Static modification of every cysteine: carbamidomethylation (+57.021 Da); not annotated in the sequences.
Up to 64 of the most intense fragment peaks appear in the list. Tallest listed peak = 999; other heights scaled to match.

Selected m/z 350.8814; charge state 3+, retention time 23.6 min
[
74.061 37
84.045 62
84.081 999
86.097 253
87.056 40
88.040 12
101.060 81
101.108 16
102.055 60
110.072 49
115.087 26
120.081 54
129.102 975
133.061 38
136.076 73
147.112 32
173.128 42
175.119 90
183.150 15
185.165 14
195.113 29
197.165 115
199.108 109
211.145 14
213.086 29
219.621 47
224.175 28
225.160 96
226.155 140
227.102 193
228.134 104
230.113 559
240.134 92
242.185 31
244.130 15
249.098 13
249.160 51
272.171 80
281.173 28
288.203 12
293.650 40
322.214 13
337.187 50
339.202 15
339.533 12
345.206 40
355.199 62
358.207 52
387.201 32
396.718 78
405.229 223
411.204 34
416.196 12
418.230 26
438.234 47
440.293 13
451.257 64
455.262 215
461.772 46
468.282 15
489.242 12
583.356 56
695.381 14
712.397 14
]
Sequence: KLPEKPKPN (99%)
Mods: none
Formula: C48H83N13O13
Theoretical neutral mass: 1049.6233 Da
Precursor mass error: -0.9 ppm
Explained intensity: 56%
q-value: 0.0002
From protein: Protein LYRIC (Mtdh, Q80WJ7)
Protein positions: 120-128
Taxon: Mus musculus
Specificity: one end was not made by the enzyme
Order taken from the database: none
Explained peaks: 84.045 (E-H2O immonium), 84.081 (K-NH3 immonium), 86.097 (L/I immonium), 87.056 (N immonium), 101.108 (a(1)), 102.055 (E immonium), 133.061 (y(1)), 213.086 (y(2)-NH3), 219.621 (y(4)-NH3++), 224.175 (b(2)-H2O), 225.160 (b(2)-NH3), 228.134 (y(4)++), 230.113 (y(2)), 242.185 (b(2)), 322.214 (b(3)-NH3), 337.187 (int. PEK-H2O), 345.206 (p-NH3+++), 355.199 (int. PEK), 358.207 (y(3)), 396.718 (y(7)-NH3++), 405.229 (y(7)++), 438.234 (y(4)-NH3), 451.257 (b(4)-NH3), 455.262 (y(4)), 461.772 (y(8)++), 468.282 (b(4)), 583.356 (y(5)), 712.397 (y(6))

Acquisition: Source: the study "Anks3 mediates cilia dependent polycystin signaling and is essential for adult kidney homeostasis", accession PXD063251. The biological source of the sample is Mus musculus. The sample: strain: Pkd1 flox/flox; Pax8rtTA; TetOCre; material: primary kidney cell culture; extract: anti-Anks3 immunoprecipitate, 75 kDa gel band. The peptides come from proteins digested with trypsin. The instrument used was Q Exactive Plus.